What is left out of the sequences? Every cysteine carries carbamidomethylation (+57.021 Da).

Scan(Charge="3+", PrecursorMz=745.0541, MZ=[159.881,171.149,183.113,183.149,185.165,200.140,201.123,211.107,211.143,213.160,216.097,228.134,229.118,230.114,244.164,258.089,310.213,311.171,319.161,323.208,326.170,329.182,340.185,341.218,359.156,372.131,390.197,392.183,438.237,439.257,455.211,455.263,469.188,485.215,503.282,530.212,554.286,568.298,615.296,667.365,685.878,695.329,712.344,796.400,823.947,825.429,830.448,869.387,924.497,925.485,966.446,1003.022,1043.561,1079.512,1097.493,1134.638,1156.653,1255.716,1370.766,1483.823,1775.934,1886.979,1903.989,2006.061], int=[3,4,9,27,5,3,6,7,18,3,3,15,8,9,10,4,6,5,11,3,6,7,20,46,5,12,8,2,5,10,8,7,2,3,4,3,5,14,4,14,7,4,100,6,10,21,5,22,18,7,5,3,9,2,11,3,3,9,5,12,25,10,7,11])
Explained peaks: 2006.061 y17, 228.134 b2 +NL, 329.182 b3 +T, 1043.561 b9, 1156.653 b10 +I, 1886.979 y16-H2O, 211.107 b2-NH3, 311.171 b3-H2O, 200.140 a2
Match: NLTKLIMDNIKMNEEDAIK - very low, 35%

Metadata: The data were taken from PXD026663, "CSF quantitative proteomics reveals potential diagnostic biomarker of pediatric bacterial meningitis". Sample origin: Homo sapiens. Experimental condition: material: cerebrospinal fluid. Enzymatic digestion was performed using trypsin. Instrument used: Q Exactive. Multiply charged fragments may be listed at their singly charged m/z, since the data were charge-deconvoluted.